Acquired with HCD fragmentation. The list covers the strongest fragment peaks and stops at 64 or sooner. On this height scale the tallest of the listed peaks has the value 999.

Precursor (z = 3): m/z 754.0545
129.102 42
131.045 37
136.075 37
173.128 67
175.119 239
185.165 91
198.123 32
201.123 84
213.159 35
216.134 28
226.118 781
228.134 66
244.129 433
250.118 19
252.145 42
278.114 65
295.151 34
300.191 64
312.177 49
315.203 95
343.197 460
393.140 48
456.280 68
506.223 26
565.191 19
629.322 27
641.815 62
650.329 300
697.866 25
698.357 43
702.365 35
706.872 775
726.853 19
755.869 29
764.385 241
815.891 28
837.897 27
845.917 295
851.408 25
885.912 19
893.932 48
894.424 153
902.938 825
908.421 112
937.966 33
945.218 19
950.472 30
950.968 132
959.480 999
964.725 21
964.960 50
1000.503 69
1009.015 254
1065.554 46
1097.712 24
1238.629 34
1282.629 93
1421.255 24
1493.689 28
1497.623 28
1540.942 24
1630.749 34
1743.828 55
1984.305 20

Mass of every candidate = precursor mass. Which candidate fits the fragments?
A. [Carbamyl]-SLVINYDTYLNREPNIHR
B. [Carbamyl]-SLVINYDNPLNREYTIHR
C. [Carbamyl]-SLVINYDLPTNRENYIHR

C. Matching b and y ions: 13 for A, 13 for B and 15 for C.

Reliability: 99%
Annotation: 131.045 [b1], 136.075 [Imm-Y], 175.119 [y1], 185.165 [int. LV-CO], 213.159 [int. LV], 216.134 [a2], 226.118 [b2-H2O], 228.134 [int. IN], 244.129 [b2], 250.118 [int. NY-CO], 278.114 [int. NY], 295.151 [y2-NH3], 312.177 [y2], 315.203 [a3], 343.197 [b3], 393.140 [int. NYD], 456.280 [b4], 506.223 [int. INYD], 641.815 [y10-NH3++], 650.329 [y10++], 697.866 [y11-H2O++], 698.357 [y11-NH3++], 702.365 [y5], 706.872 [y11++], 755.869 [y12-NH3++], 764.385 [y12++], 845.917 [y13++], 893.932 [y14-H2O++], 894.424 [y14-NH3++], 902.938 [y14++], 950.472 [y15-H2O++], 950.968 [y15-NH3++], 959.480 [y15++], 1000.503 [y16-NH3++], 1009.015 [y16++], 1065.554 [y17++], 1282.629 [y10-NH3]